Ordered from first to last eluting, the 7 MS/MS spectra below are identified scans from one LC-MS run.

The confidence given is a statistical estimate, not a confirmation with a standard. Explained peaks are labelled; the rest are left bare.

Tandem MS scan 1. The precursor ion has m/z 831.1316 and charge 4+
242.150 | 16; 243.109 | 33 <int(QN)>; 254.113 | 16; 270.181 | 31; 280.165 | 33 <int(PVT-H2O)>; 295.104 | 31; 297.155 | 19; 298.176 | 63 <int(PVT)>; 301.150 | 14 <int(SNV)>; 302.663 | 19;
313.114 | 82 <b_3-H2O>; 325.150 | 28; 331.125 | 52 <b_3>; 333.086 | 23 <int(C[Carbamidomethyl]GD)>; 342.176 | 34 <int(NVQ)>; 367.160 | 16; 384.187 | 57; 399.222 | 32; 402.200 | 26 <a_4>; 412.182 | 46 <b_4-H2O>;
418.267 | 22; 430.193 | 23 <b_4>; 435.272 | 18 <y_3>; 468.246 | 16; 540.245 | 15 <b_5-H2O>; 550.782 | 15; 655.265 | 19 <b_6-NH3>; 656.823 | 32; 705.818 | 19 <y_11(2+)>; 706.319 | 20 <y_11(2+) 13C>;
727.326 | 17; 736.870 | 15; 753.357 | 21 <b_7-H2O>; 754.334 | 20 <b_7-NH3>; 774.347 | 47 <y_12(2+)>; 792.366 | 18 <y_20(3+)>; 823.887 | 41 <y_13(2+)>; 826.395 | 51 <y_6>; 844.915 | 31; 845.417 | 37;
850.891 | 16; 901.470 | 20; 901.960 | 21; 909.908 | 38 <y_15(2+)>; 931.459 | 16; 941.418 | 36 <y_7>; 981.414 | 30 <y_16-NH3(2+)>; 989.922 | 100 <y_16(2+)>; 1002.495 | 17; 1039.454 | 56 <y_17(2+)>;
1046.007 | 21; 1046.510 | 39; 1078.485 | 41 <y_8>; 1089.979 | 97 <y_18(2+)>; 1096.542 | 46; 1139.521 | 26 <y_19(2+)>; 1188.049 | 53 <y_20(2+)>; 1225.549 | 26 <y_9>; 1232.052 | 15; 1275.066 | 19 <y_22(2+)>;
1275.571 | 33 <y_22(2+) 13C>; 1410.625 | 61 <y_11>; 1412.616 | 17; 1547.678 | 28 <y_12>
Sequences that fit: {"ESNVQNVSSPVTVC[Carbamidomethyl]GDVHGQFHDMMELFR as its M+2 isotope": "confident, 98%"}
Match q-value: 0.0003
Measured neutral mass: 3320.497 Da (M+2 peak)
Residues whose order the peaks leave open: E1-N3, Q5-V7, G15-D16, G19-Q20, M24-E26, L27-R29

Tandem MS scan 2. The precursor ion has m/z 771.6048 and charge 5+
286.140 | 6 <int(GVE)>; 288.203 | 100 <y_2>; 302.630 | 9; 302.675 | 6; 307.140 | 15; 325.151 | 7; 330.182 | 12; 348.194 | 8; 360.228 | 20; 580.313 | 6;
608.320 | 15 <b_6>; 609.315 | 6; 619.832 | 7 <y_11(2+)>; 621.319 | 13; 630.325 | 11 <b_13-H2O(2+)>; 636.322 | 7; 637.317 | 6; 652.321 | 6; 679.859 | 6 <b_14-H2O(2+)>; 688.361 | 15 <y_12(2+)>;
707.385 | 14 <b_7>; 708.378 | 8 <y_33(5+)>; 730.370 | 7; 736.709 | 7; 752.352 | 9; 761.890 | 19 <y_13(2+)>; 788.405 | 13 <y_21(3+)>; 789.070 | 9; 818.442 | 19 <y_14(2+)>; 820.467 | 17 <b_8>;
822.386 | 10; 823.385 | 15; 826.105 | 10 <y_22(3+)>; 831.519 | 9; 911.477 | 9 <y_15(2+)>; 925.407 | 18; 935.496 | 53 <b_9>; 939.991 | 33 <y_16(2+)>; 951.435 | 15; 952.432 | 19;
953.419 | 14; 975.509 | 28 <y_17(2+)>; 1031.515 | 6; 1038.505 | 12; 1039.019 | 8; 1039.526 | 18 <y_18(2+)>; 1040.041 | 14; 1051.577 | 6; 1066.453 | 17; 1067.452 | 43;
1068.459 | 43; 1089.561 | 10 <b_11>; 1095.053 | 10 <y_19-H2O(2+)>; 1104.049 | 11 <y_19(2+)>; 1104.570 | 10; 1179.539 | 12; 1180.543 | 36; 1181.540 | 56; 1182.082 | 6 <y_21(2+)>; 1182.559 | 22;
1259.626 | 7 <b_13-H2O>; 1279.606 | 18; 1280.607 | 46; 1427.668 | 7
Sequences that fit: {"LNSHGVVLDPGSTVLGVEQAGWLFHSAVHSTRPDIR as its M+2 isotope": "fairly confident, 85%"}
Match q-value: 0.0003
Measured neutral mass: 3852.988 Da (M+2 peak)
Residues whose order the peaks leave open: L1-S3, H4-V6, P10-G11, S12-V14, G16-V17, S26-D34, I35-R36

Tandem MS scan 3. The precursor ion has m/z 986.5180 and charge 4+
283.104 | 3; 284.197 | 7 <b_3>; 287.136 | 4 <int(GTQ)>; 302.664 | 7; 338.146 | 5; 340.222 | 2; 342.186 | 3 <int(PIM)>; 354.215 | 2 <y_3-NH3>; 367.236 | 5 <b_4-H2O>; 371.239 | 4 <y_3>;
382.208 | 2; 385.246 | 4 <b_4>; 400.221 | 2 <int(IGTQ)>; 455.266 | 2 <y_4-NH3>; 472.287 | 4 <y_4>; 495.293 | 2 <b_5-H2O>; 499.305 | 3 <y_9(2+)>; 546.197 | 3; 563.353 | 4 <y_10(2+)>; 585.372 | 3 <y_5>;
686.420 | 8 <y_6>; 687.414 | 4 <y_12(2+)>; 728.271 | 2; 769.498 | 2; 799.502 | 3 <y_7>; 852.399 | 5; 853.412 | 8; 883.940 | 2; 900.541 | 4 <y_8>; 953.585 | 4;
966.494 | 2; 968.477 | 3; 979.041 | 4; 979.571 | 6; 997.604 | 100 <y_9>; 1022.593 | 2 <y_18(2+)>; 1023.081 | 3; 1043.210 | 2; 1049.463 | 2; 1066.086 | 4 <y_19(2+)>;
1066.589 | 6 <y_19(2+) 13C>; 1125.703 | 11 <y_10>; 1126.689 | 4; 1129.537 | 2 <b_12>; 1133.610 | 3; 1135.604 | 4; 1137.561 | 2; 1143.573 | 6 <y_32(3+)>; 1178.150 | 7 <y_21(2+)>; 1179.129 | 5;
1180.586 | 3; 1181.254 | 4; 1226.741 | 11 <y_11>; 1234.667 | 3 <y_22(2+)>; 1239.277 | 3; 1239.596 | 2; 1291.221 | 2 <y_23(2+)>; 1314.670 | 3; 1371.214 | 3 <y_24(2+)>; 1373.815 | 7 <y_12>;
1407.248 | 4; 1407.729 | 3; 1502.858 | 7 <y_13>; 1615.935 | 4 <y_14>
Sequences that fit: {"LIGTQGGGMDQAAC[Carbamidomethyl]LLSHSSPIMIEFTKPTLTITPVR as its M+2 isotope": "confident, 99%"}
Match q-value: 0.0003
Measured neutral mass: 3942.043 Da (M+2 peak)
Residues whose order the peaks leave open: L1-G3, G6-A12, S17-H18, S20-M23, P35-R37

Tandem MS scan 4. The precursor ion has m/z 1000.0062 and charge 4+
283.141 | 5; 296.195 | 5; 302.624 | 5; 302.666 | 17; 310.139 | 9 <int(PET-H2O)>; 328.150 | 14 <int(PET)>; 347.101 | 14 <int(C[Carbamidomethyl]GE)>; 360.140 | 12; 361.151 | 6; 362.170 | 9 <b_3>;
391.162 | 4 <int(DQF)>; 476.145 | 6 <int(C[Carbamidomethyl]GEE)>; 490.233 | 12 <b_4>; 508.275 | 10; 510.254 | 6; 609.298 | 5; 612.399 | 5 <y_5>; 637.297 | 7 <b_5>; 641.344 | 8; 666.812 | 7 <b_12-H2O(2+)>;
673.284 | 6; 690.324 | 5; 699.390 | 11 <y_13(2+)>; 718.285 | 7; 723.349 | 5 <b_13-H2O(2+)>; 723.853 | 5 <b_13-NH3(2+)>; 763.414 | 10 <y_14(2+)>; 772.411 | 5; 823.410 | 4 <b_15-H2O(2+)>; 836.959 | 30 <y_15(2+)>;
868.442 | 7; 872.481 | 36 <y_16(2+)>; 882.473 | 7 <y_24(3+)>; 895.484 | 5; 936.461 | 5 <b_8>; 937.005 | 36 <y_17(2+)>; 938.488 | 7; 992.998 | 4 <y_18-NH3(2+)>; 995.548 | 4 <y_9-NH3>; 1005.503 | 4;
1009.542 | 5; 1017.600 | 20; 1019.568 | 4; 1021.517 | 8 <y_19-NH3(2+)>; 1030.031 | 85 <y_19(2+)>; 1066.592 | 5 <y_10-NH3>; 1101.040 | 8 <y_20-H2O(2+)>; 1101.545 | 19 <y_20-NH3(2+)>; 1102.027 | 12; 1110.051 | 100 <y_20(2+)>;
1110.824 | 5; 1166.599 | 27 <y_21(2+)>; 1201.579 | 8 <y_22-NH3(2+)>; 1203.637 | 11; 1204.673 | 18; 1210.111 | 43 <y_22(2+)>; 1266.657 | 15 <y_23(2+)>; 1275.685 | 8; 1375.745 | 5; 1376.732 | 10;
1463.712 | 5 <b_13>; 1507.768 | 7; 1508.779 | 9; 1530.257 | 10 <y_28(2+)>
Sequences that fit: {"FVDQFNGKPETSLLSIC[Carbamidomethyl]GEEAFQNSLALSAELARPR as its M+2 isotope": "fairly confident, 90%"}
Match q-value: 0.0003
Measured neutral mass: 3995.996 Da (M+2 peak)
Residues whose order the peaks leave open: F1-D3, N6-K8, P9-S12, G18-E19, N24-E31, L32-R36

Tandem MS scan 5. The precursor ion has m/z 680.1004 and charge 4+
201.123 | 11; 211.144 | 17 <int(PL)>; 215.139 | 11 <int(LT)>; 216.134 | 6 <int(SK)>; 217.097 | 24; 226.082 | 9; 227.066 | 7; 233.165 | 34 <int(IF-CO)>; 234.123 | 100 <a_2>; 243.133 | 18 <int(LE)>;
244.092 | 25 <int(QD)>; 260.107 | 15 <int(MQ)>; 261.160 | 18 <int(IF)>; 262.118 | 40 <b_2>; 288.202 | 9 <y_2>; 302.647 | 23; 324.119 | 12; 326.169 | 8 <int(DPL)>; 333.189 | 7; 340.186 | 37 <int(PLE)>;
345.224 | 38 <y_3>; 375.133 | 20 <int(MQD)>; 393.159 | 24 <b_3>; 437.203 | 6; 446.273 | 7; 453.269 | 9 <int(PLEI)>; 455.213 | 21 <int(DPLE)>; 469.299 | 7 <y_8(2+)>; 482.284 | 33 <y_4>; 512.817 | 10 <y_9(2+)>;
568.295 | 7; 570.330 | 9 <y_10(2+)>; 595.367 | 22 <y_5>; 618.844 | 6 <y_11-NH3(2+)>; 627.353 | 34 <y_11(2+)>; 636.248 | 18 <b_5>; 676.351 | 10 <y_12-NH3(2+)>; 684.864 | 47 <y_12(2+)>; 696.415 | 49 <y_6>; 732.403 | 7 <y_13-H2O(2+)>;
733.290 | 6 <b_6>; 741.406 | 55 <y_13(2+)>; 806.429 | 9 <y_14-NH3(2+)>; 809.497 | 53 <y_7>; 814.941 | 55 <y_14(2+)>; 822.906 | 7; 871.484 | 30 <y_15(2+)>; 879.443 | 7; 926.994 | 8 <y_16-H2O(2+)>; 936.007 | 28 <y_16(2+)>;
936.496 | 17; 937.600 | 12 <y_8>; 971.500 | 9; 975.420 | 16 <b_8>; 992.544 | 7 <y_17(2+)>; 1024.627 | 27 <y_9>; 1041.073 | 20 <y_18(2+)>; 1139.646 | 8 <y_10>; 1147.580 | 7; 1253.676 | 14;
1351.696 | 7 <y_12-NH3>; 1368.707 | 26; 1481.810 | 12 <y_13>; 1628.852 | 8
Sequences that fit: {"NFMQDPLEIFIDNDSKLTLHGLR as its M+1 isotope": "confident, 99%"}
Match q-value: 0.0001
Measured neutral mass: 2716.372 Da (M+1 peak)
Residues whose order the peaks leave open: N1-F2, Q4-D5, L22-R23

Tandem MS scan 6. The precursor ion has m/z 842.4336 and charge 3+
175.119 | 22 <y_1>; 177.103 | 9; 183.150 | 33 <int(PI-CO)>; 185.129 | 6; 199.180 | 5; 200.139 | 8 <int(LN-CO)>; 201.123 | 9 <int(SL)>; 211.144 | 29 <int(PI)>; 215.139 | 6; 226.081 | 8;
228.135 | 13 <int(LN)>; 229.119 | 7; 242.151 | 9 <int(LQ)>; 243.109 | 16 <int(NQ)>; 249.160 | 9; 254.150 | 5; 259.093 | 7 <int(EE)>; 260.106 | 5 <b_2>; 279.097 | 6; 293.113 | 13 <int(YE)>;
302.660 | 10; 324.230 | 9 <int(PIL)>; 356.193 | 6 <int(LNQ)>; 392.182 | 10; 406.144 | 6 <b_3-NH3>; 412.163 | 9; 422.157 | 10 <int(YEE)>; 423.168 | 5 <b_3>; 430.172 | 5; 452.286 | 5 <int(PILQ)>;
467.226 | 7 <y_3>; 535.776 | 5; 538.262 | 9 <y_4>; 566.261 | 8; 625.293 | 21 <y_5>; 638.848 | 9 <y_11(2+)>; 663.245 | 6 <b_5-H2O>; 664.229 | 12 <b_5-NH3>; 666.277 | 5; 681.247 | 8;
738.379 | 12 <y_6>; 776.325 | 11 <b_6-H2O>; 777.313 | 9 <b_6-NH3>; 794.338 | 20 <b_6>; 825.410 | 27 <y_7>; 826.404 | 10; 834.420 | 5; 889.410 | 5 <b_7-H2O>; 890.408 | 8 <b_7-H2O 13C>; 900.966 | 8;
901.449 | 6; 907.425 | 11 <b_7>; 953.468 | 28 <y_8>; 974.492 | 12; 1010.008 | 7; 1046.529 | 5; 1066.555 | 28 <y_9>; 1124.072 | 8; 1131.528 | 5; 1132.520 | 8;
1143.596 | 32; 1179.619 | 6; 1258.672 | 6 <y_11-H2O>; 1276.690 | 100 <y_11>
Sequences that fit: {"QMYEELLNQVPILQSLSAYER as its M+1 isotope": "confident, 99%"}
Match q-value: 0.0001
Measured neutral mass: 2524.279 Da (M+1 peak)
Residues whose order the peaks leave open: Q1-M2, E4-L6, N8-V10, P11-I12, Y19-E20

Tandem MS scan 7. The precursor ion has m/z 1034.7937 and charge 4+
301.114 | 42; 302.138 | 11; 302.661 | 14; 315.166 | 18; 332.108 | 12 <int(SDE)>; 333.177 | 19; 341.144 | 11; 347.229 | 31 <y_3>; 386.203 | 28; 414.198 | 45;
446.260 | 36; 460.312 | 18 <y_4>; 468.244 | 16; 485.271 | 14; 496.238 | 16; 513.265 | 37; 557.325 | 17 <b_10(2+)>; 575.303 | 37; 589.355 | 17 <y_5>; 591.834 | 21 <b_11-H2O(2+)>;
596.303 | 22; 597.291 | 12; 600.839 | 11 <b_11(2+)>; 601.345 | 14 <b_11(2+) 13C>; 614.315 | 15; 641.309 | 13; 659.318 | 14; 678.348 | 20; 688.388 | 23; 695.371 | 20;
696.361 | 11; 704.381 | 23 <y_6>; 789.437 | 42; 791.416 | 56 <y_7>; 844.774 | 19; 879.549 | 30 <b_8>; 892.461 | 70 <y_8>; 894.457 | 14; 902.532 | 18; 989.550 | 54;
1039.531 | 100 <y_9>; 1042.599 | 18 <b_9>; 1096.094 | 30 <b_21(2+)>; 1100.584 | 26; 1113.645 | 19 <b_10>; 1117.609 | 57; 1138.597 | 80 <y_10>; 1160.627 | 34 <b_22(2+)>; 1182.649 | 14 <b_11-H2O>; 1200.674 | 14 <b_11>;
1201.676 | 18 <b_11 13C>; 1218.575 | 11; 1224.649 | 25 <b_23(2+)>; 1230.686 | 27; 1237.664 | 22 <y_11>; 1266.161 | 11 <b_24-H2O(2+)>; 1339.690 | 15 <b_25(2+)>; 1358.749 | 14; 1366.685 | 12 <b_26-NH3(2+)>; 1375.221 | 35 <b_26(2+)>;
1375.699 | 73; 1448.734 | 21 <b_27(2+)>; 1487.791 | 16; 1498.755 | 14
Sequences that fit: {"INRPIATLYASLGDDAIVHGLEQTEAFVVFTSDELLSK as its M+3 isotope": "fairly confident, 90%"}
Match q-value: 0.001
Measured neutral mass: 4135.146 Da (M+3 peak)
Residues whose order the peaks leave open: I1-L8, L12-L21, T24-E25, L36-K38

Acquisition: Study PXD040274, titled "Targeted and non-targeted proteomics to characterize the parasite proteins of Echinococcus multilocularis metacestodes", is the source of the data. The analysed material came from Echinococcus multilocularis. Digestion of the proteins employed trypsin. The technique used to fragment the peptides was HCD.